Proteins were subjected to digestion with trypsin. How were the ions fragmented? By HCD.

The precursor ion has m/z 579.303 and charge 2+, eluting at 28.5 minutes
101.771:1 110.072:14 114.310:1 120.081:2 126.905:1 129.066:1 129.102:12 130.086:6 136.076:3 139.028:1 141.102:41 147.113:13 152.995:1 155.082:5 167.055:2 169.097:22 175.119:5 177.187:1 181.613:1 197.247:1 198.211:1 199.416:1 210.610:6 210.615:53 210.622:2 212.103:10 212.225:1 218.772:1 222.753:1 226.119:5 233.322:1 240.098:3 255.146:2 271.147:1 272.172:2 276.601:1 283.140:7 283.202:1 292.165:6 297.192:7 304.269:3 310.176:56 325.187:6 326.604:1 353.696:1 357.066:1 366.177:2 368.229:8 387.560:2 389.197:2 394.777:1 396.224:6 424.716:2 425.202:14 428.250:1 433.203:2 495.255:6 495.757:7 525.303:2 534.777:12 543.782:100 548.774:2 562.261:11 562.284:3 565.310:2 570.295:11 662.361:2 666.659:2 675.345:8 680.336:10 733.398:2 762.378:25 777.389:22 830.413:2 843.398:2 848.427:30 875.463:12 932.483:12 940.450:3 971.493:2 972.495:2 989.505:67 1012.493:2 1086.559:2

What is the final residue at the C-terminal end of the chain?
That is lysine (K).

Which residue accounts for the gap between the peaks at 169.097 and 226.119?
For a gap of 57.022, the match is glycine (G), with residue mass 57.021.

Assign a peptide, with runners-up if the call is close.
APGGLSLHDYK
Confidence: confident, 99%
Alternative assignments: none in contention

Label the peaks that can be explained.
543.78 y10^2; 989.51 y9; 310.18 y2; 141.10 a2; 848.43 b9; 762.38 y6; 169.10 b2; 425.20 y3; 110.07 immonium H; 147.11 y1; 534.78 y10-H2O^2; 932.48 y8; 129.10 y1-H2O; 875.46 y7; 562.26 y4; 570.30 p-H2O^2; 212.10 int. PGG; 368.23 a5; 675.35 y5; 495.76 y9^2 isotope; 283.14 b4; 495.26 y9^2; 325.19 int. PGGL; 292.17 y2-H2O; 130.09 y1-NH3; 396.22 b5; 155.08 int. PG; 226.12 b3; 136.08 immonium Y; 1086.56 y10; 733.40 b8; 424.72 b9^2; 255.15 a4; 830.41 b9-H2O; 971.49 y9-H2O; 366.18 int. LHD; 525.30 int. PGGLSL

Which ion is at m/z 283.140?
m/z: 283.140 | Ion: b4 | Description: the first 4 residues (APGG), charge 1+